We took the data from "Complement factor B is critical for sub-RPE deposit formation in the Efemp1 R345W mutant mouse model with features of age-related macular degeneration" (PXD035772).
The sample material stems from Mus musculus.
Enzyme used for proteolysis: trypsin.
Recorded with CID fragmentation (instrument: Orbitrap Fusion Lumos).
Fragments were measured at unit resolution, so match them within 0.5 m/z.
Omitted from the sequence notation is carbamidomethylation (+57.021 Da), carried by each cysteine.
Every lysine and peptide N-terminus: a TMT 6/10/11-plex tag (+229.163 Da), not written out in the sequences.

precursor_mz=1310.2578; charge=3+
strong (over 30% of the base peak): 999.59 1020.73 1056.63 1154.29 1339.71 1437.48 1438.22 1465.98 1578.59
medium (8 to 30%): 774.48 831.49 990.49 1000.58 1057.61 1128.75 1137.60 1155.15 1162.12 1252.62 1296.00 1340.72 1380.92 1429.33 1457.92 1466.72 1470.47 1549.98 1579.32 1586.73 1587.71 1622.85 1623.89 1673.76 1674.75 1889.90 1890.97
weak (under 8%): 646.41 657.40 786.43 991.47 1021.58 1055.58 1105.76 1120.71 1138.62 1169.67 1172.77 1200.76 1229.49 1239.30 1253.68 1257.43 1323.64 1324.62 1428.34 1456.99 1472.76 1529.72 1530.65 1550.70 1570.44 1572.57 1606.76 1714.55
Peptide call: GSQGSQGPAGP[+15.9949]P[+15.9949]GP[+15.9949]P[+15.9949]GPP[+15.9949]GPP[+15.9949]GVSGGGYDFGFEGDFYR
Chance of being right: 35%
Other contenders: GSQGSQGPAGP[+15.9949]P[+15.9949]GPP[+15.9949]GP[+15.9949]P[+15.9949]GPP[+15.9949]GVSGGGYDFGFEGDFYR (confidence 20%)
The doubt is over which residue is modified.
Neutral mass: 3927.752 Da
Ions assigned, taking the likeliest candidate:
  1437.48 y28 2+
  1465.98 y29 2+
  1056.63 b10
  1154.29 y22 2+
  999.59 b9
  1020.73 y19 2+
  1339.71 b13
  1578.59 y32 2+
  1622.85 b16
  1673.76 y15
  1057.61 b10 M+1
  1674.75 y15 M+1
  1128.75 b23 2+
  1586.73 y14
  1549.98 y31 2+
  990.49 y8
  1623.89 b16 M+1
  1252.62 y10
  1889.90 b19
  1000.58 b9 M+1
  774.48 b6
  1296.00 y25 2+
  1340.72 b13 M+1
  1137.60 y9
  1587.71 y14 M+1
  1890.97 b19 M+1
  1470.47 b30 2+
  831.49 b7
  1380.92 y27 2+
  657.40 y5
  1200.76 b25 2+
  1239.30 y24 2+
  1572.57 b32 2+
  1472.76 y12
  1529.72 y13
  1105.76 y21 2+
  1253.68 y10 M+1
  1530.65 y13 M+1
  1138.62 y9 M+1
  991.47 y8 M+1
  786.43 y6
  1428.34 y28-H2O 2+
  1169.67 b11
  646.41 b5